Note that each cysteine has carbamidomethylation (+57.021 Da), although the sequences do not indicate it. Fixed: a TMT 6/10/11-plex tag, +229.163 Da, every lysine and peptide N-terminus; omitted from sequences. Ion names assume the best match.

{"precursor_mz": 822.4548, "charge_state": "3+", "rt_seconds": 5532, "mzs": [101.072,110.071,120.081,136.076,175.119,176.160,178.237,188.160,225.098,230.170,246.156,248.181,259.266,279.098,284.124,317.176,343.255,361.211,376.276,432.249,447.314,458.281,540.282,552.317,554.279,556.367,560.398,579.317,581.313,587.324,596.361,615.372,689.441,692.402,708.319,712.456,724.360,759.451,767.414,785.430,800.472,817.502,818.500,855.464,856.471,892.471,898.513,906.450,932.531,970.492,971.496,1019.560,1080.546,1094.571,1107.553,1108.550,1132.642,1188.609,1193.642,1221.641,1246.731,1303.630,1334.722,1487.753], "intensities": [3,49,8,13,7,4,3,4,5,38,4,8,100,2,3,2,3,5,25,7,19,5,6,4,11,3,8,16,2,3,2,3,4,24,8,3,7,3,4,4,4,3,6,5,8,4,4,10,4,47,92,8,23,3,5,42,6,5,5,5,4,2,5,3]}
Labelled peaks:
ion	m/z
y1	376.28
y2	447.31
y3	560.40
y4	689.44
y5	817.50
y6	932.53
y7	1019.56
y8	1132.64
b1	361.21
b2	432.25
b3	579.32
b4	692.40
b5	855.46
b6	970.49
b7	1107.55
b7++	554.28
y5-NH3	800.47
imm. Q	101.07
imm. H	110.07
imm. F	120.08
imm. Y	136.08
cleaved tag	230.17
Putative IDs:
#1 MAFLYDHILISDQEIAK, 0.99
PTMs: only the fixed ones; Mass error: -0.6 ppm; Cleavages seen: 15 of 16; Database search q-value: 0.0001; Protein match: Uncharacterized protein YhbB (yhbB, O31589); Position in protein: 103-119; Observed mass: 2464.343 Da; Order not shown by the fragments: none
Further peaks fit a co-eluting peptide: IDFIGFGDTIYR [z=2] - y1 175.12, b2 458.28, y4 552.32, y6 724.36, b8 1094.57, y10 1188.61, y11 1303.63

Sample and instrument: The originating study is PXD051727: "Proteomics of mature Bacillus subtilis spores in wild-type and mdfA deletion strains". Sample origin: Bacillus subtilis PY79. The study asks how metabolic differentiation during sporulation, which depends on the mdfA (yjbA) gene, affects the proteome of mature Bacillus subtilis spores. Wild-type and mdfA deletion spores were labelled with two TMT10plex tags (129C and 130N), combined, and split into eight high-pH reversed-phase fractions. The peptides come from proteins digested with trypsin. The data come from Orbitrap Fusion.